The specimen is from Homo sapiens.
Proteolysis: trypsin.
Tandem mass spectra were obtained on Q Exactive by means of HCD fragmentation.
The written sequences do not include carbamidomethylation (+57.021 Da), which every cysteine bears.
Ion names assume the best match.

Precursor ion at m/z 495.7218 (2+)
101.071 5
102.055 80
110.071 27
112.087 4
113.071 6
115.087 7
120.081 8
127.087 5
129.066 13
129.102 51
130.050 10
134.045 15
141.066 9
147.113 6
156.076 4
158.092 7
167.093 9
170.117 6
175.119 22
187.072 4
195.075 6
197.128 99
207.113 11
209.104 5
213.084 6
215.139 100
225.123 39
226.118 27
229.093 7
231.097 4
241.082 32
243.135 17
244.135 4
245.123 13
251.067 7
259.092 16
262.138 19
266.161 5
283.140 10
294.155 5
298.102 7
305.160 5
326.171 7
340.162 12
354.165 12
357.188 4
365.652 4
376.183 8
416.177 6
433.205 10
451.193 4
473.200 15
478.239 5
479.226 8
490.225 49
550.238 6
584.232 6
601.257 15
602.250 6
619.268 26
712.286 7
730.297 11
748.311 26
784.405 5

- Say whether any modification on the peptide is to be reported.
  No, nothing to report.

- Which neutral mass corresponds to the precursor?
  From (m/z − 1.00728) × 2 we get 989.429 Da.

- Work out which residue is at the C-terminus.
  Aspartate (D).

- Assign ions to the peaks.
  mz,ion
134.045,y1+ +D
262.138,y2+ +K
376.183,y3+ +N
433.205,y4+ +G
490.225,y5+ +G
619.268,y6+ +E
748.311,y7+ +E
243.135,b2+ +EL
416.177,y4-NH3+
473.200,y5-NH3+
601.257,y6-H2O+
730.297,y7-H2O+
365.652,y7-H2O++
225.123,b2-H2O+
354.165,b3-H2O+
102.055,a1+
215.139,a2+
187.072,int(EG)
229.093,int(GGN)
231.097,int(EE-CO)
241.082,int(EE-H2O)
259.092,int(EE)
357.188,int(GGNK)

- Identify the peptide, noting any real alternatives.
  1. ELEEGGNKD - 99%